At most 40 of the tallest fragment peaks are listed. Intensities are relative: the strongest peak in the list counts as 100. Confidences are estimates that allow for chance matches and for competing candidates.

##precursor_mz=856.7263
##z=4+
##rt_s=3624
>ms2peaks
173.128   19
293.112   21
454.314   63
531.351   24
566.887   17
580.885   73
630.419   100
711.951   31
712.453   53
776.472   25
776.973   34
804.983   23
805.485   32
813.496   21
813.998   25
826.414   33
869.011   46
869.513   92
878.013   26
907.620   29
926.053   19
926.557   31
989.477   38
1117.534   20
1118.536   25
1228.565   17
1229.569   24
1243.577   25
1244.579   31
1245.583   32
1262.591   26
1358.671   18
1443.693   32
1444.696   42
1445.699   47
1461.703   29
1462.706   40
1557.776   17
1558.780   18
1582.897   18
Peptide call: none found

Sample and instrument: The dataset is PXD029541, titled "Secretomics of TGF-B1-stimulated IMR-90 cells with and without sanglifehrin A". Species sampled: Homo sapiens. The sample: strain: IMR-90; material: lung fibroblast culture supernatant (secretome); method: TMT multiplexed, Orbitrap Fusion Lumos; extract: tryptic peptides. Enzyme used for proteolysis: trypsin.